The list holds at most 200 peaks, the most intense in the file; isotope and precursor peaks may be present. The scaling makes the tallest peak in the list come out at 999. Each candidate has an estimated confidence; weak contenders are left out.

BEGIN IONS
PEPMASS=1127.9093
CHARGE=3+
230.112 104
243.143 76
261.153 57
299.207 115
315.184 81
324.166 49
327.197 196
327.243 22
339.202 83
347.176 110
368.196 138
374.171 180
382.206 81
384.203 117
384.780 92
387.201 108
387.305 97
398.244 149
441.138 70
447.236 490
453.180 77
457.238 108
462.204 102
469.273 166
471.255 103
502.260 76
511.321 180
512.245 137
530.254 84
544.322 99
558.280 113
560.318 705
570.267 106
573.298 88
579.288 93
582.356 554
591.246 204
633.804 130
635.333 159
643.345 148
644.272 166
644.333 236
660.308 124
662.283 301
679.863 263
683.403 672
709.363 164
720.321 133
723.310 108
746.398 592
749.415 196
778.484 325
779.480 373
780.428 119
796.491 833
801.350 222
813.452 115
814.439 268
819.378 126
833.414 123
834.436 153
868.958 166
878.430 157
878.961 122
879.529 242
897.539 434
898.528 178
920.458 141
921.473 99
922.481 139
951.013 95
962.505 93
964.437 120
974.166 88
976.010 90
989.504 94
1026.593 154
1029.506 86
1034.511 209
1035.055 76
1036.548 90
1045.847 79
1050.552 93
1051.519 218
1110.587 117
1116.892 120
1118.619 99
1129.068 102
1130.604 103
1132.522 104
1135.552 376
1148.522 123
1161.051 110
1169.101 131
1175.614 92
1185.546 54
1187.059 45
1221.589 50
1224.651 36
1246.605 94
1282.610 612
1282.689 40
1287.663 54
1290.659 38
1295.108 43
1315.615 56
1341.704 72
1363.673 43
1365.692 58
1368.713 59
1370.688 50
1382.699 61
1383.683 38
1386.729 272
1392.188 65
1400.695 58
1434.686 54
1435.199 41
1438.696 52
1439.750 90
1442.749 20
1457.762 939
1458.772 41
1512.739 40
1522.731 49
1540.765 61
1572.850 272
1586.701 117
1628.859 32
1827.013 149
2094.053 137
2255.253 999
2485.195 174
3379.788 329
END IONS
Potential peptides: {"VIINAATLTGAM[+15.9949]DVALGSGATGVFTNSSWLWNK": 0.90}
Molecular formula: C151H237N39O47S
Theoretical neutral mass: 3380.7075 Da
Precursor error: -0.4 ppm
Bonds covered: 18 of 32
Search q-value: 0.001
Protein's organism: Mus musculus
Precursor neutral mass: 3380.706 Da
Marked peaks: internal TGA (230.112); y2-H2O (243.143); y2 (261.153); internal SWL (387.201); y3 (447.236); b5 (511.321); y4 (560.318); b6 (582.356); b7 (683.403); y5 (746.398); b8-H2O (778.484); b8 (796.491); y6 (833.414); b9-H2O (879.529); b9 (897.539); y7 (920.458); y19-H2O++ (989.504); y8 (1034.511); y9 (1135.552); y10 (1282.610); b13 (1287.663); y11-H2O (1363.673); b14-H2O (1368.713); b14 (1386.729); y27-NH3++ (1392.188); y27++ (1400.695); y12 (1438.696); b15-H2O (1439.750); b15 (1457.762); b15 isotope (1458.772); y13-NH3 (1522.731); y24 (2485.195)

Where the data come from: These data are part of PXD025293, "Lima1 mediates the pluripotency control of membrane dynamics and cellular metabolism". Sampled organism(s): Mus musculus. Sample conditions: treatment: proximity-dependent biotinylation of Lima1 interactors; extract: anti-biotin antibody enrichment of biotinylated peptides. The sample was digested using trypsin. Tandem mass spectra were obtained on timsTOF Pro. Fragments with a clear isotope pattern were recalculated as singly charged ions.